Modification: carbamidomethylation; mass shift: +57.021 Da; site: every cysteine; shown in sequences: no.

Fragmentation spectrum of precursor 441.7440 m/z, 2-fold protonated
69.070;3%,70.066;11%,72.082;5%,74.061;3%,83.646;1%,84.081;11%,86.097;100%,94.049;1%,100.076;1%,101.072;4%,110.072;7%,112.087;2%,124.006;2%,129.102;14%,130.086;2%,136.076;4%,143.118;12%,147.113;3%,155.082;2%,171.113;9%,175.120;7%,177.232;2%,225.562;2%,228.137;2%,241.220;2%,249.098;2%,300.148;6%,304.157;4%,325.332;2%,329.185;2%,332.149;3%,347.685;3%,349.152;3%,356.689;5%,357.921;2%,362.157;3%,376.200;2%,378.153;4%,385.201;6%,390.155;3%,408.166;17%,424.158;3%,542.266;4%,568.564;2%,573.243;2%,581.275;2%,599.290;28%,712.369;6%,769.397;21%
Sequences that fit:
* IGIGTHER: very high
Elemental formula: C37H63N13O12
Mass error: +1.7 ppm
Intensity explained: 66%
Bonds covered: 6 of 7
Source protein: Thioesterase family protein (ANACAC_00935, B0MBZ2)
Assigned peaks:
86.097 imm. L/I
599.290 y5
769.397 y7
143.118 a2
171.113 b2
110.072 imm. H
175.120 y1
385.201 y7++
300.148 y5++
712.369 y6
356.689 y6++
542.266 y4
304.157 y2
74.061 imm. T
347.685 y6-H2O++
581.275 y5-H2O
112.087 imm. R-NH3
376.200 y7-H2O++
329.185 internal GIGT

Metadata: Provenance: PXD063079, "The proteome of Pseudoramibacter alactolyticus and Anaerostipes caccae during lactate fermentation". The study's record names Anaerostipes caccae and Pseudoramibacter alactolyticus. Conditions of this sample: material: cells; time: mid-exponential phase. The peptides result from digestion with trypsin. Recorded with HCD fragmentation (instrument: Q Exactive).